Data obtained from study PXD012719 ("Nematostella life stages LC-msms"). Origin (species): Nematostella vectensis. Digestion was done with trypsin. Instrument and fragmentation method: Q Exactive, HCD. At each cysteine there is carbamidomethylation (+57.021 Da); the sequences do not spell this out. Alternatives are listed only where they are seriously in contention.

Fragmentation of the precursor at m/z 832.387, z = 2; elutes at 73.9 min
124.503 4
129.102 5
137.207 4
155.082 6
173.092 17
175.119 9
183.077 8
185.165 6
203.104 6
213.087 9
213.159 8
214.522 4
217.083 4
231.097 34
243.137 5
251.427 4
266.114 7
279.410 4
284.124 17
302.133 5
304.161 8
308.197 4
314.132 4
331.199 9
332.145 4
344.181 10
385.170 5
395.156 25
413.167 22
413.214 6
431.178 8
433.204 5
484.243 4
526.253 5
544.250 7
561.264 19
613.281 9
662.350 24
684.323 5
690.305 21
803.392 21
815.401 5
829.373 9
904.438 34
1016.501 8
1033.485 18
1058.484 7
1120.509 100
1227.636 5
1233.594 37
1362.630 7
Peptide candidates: {"EATEISETLEQEER": "99%"}
Intensity explained: 70% | Protein match: 14-3-3 domain-containing protein (NEMVEDRAFT_v1g184113, A7S0E0) | Order not shown by the fragments: E1-T3
Identified fragments: y9 at 1120.509, y10 at 1233.594, y7 at 904.438, internal TE at 231.097, b4-18 at 413.167, y6 at 803.392, y5 at 690.305, y4 at 561.264, y8 at 1033.485, b3-18 at 284.124, a2 at 173.092, internal TEI at 344.181, b6-18 at 613.281, internal TE-18 at 213.087, y1 at 175.119, b2-18 at 183.077, b4 at 431.178, y2 at 304.161, y11 at 1362.630, internal TE-28 at 203.104, b5-18 at 526.253, y3 at 433.204, b3 at 302.133, internal SE at 217.083